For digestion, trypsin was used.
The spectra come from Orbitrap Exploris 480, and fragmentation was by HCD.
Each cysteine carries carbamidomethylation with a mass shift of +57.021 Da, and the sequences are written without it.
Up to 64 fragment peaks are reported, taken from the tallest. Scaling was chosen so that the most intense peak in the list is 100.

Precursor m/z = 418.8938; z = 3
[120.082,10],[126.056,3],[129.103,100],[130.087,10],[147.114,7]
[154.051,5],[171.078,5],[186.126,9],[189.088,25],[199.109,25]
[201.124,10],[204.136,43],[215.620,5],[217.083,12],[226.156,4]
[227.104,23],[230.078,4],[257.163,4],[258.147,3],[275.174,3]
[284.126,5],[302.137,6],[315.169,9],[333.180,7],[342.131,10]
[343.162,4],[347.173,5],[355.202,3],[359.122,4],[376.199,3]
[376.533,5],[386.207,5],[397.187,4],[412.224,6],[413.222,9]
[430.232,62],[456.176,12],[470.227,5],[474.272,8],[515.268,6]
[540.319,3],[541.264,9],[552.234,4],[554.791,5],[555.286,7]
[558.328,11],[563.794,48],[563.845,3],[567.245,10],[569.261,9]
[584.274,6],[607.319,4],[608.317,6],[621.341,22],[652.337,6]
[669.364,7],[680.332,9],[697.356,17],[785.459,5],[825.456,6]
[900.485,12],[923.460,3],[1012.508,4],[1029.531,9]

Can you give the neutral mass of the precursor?
1253.660 Da. Working: subtract the proton mass 1.00728 from the m/z, then multiply by 3.

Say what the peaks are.
y1-18 129.103, y1-17 130.087, y1 147.114, y2-18 186.126, y2 204.136, y4^2+ 215.620, b2 226.156, b4-17^2+ 227.104, int(DN) 230.078, b5-17^2+ 284.126, y3-18 315.169, y3 333.180, int(PED) 342.131, int(DNL) 343.162, b3 355.202, int(EDN) 359.122, y10^3+ 376.199, y4-18 412.224, y4 430.232, int(PEDN) 456.176, b4 470.227, y9^2+ 515.268, y5-18 540.319, b10^2+ 554.791, y10-17^2+ 555.286, y5 558.328, y10^2+ 563.794, b5-17 567.245, int(PEDNL) 569.261, b5 584.274, a6 669.364, b6-17 680.332, b6 697.356, y7 785.459, b7 825.456, y8 900.485, y9-17 1012.508, y9 1029.531

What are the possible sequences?
1. KPEDNLKPEGK - confident, 99%